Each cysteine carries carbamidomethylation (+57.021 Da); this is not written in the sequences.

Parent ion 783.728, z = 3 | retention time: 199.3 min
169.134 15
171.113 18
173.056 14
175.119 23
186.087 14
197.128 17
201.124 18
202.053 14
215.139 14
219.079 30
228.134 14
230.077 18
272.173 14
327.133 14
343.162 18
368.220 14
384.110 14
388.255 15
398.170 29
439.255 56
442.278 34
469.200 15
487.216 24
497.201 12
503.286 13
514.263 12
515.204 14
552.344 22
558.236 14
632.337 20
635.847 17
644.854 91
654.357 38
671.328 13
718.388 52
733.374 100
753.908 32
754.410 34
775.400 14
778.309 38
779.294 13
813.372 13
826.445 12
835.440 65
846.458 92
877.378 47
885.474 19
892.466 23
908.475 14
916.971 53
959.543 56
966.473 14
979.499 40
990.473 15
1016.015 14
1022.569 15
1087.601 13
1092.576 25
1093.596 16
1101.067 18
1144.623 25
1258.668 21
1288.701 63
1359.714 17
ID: AM[Oxidation]LEDMAVLTNGQLITEDAGLK
Posterior probability: 95%
Monoisotopic mass: 2348.1603 Da
Neutral mass: 2348.162 Da
Order not shown by the fragments: A1-M2, L3-A7, A19-K22
Peaks accounted for: y4+ 388.255; y5+ 503.286; y6+ 632.337; y7+ 733.374; y8+ 846.458; y9+ 959.543; y10+ 1087.601; y11+ 1144.623; y12+ 1258.668; y13+ 1359.714; b2+ 219.079; b7+ 778.309; b8+ 877.378; b9+ 990.473
Likely interfering peptide: GDDGGLYYAFPVLSHTPDGLPR/3 at m/z 783.05, with b2+ 173.056; y1+ 175.119; y2+ 272.173; y4+ 442.278; y6+ 654.357; y8+ 892.466; y9+ 979.499; y10+ 1092.576; y12+ 1288.701

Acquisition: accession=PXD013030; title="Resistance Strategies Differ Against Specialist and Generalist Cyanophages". The sample was digested using trypsin. MS2 spectra: HCD, acquired on Q Exactive.